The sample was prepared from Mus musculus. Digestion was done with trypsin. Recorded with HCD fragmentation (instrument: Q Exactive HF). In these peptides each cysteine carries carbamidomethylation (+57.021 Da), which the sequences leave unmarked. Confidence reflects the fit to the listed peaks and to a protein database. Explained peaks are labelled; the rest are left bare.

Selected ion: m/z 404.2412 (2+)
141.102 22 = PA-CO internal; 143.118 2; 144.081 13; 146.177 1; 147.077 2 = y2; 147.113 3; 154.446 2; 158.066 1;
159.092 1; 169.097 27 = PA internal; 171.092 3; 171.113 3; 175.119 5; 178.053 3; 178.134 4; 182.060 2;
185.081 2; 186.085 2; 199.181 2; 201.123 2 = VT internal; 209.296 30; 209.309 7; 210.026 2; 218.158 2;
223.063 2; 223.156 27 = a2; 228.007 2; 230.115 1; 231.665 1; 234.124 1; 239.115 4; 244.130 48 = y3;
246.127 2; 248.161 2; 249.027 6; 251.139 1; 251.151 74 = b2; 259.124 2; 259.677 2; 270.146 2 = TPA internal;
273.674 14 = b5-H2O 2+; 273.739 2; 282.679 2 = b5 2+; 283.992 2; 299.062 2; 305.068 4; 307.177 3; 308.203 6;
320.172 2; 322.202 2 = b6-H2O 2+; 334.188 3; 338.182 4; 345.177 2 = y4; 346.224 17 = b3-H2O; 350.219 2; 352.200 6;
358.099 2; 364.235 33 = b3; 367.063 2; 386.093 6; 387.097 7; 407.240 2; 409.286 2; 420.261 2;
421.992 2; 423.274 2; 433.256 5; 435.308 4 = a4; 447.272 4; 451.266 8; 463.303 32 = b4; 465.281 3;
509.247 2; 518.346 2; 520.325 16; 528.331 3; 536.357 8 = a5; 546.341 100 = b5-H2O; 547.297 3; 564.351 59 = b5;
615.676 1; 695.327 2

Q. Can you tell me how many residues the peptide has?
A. It has 8 residues.

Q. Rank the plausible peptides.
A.
1. HLIVTPAG (probable, 95%)

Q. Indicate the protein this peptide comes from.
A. Complement C3 (C3, P01027), residues 1002 to 1009.

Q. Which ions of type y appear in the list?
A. y2, y3 and y4.

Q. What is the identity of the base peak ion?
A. The peak at m/z 546.341 comes from b5-H2O, that is, the first 5 residues (HLIVT), charge 1+ after loss of water.